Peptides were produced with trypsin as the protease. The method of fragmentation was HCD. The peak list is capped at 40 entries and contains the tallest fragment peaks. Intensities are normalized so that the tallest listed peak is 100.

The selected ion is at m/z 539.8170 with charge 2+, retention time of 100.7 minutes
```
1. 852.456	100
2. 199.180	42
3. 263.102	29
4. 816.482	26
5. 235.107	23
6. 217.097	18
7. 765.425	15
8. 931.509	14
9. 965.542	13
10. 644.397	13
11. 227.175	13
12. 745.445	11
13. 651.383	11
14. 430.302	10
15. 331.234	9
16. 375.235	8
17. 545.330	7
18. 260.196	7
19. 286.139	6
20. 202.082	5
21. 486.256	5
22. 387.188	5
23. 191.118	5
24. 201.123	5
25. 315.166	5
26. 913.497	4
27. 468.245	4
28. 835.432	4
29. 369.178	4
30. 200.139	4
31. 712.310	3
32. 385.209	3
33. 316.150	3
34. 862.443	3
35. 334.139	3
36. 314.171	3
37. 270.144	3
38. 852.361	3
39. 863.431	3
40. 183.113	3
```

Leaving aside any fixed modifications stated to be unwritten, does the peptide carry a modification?
No modifications to list.

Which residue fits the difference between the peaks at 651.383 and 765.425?
With a residue mass of 114.043, asparagine (N) matches the gap of 114.042.

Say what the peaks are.
375.235  y3
651.383  y5
765.425  y6
852.456  y7
965.542  y8
227.175  b2
835.432  y7-NH3
199.180  a2
183.113  int LS-H2O
201.123  int LS
202.082  int SN
315.166  int LSN

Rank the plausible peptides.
{"LLSNIYTVR": "99%"}
Likely also present: FDATVDVAIK [z=2] - y2 260.196, b2 263.102, y3 331.234, b3 334.139, y4 430.302, y5 545.330, y6 644.397, y7 745.445, y8 816.482, y9 931.509